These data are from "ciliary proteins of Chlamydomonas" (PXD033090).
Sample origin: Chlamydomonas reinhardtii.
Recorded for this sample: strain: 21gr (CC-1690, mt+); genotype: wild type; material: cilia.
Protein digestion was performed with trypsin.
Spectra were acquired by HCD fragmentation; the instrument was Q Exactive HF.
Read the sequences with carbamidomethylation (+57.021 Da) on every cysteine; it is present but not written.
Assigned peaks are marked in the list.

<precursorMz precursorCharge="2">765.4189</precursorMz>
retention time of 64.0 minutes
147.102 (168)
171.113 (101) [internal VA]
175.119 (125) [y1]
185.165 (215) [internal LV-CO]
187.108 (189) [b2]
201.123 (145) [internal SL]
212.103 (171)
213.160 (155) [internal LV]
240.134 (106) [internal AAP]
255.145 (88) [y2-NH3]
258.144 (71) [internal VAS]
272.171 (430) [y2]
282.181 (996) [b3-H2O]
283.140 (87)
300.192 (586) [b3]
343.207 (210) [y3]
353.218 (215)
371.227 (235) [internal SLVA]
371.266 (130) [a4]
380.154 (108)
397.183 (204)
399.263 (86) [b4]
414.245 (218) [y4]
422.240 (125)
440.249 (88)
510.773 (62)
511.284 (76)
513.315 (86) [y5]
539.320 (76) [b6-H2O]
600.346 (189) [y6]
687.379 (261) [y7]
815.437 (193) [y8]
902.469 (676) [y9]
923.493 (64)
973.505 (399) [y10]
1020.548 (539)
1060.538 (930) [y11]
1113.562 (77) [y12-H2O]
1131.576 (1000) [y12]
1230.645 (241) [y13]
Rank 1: VSLVASASQSSVAAPR [99%]
Modifications: none; Molecular formula: C64H112N20O23; Theoretical neutral mass: 1528.8209 Da; Precursor error: +1.5 ppm; Explained intensity: 81%; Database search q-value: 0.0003; Protein: SAM domain-containing protein (CHLRE_01g004550v5, A0A2K3E531); Protein positions: 416-431